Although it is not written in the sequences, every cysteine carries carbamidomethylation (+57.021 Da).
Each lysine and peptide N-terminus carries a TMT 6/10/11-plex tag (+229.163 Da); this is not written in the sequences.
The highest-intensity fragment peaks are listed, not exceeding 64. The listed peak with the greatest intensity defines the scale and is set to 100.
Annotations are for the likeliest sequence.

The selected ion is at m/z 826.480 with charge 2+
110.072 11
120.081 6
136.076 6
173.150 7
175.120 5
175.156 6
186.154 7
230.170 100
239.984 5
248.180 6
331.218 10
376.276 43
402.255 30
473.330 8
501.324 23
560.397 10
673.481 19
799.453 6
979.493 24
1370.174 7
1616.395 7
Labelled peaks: imm F at 120.081, whole tag at 230.170, b1 at 331.218, y1 at 376.276, b2 at 402.255, a3 at 473.330, b3 at 501.324, y3 at 560.397, y4 at 673.481, b7 at 979.493
Shortlist:
1. TAVFESDIALK 99%
Mods: only the fixed ones
Share of listed intensity explained: 79%
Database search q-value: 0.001
Source protein: Complement component C9 (c9, B8A565)
Residues: 150-160
Organism: Danio rerio
Observed mass: 1650.945 Da

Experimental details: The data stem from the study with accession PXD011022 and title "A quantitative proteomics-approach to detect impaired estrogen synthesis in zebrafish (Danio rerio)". Species sampled: Danio rerio. Sample conditions: material: testis; time: 21 days exposure. Digestion of the proteins employed trypsin. The instrument used was Q Exactive.